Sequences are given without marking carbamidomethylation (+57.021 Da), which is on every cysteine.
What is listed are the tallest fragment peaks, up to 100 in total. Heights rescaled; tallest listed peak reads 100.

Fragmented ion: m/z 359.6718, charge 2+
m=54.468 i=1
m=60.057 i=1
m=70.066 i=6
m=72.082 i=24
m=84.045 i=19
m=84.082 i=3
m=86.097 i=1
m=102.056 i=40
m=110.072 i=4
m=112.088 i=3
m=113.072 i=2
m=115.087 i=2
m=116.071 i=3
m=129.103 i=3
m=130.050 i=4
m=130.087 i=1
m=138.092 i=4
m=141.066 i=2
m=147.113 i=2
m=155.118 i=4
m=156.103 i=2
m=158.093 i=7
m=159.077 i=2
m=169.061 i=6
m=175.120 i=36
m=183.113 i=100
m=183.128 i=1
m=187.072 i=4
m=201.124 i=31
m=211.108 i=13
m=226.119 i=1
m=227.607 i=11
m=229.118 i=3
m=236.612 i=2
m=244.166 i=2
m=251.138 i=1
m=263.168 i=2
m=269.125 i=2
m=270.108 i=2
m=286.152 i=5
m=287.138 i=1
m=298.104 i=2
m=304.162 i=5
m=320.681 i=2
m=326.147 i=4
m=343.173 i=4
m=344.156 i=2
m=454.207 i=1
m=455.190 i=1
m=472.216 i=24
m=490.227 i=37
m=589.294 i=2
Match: EGAGEQK
Conf.: low
Lower-ranked matches: none close
Measured neutral mass: 717.329 Da
Peak assignments: 102.06 = a1 | 84.05 = imm. E-H2O | 169.06 = b2-H2O | 187.07 = b2 | 84.08 = imm. K-NH3 | 129.10 = y1-H2O | 589.29 = y6 | 159.08 = a2 | 147.11 = y1 | 130.09 = y1-NH3

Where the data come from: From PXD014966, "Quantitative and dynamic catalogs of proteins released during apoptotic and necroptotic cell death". Taxonomy: Homo sapiens. Experimental condition: time: 7 h; method: label-free. Protein cleavage by trypsin. The experiment used HCD for fragmentation.